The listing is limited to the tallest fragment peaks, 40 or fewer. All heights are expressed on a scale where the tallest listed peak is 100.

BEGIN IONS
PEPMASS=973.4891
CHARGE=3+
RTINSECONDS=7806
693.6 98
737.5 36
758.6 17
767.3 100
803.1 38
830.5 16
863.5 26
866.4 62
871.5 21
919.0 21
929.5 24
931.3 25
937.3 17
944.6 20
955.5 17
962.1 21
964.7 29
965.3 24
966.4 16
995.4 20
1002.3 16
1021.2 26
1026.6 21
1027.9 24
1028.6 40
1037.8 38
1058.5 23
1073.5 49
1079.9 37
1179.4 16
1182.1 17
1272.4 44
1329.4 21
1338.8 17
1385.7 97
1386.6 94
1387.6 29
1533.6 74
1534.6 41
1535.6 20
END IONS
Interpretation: (tmt)-C(cam)PVMLVVGDNAPAEDGVVEC(cam)NSK(tmt) (highly likely)
PTMs: a TMT 6/10/11-plex tag on the N-terminus, carbamidomethylation on C1, carbamidomethylation on C20 and a TMT 6/10/11-plex tag on K23 | Formula: C117[13C]8H206N30[15N]2O41S3 | Theoretical neutral mass: 2917.4389 Da | Error: +2.2 ppm | Intensity explained: 58% | Bond coverage: 8 of 22 | Protein: Protein NDRG4 (NDRG4, Q9ULP0) | Protein positions: 227-249 | Species: Homo sapiens | Order not shown by the fragments: C1-L5, G8-N10, P12-V18, C20-S22
Ion assignments: 737.5: y4; 866.4: y5; 1533.6: y12; 767.3: y12^2; 803.1: y13^2; 995.4: y17^2; 830.5: b5; 929.5: b6; 1028.6: b7; 1385.7: b11; 693.6: b11^2; 1272.4: b22^2; 919.0: b16-H2O^2; 1386.6: b11 13C; 1534.6: y12 13C

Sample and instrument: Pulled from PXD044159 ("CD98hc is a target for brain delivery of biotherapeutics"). Species of origin: Homo sapiens. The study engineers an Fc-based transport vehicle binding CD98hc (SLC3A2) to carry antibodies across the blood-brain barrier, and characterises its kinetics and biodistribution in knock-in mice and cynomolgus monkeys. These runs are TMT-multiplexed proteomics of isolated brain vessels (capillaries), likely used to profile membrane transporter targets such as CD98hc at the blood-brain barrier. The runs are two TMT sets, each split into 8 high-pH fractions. The proteins underwent trypsin digestion. How were the spectra acquired? On Orbitrap Fusion, using CID. The fragment scans are low resolution (about ±0.5 m/z).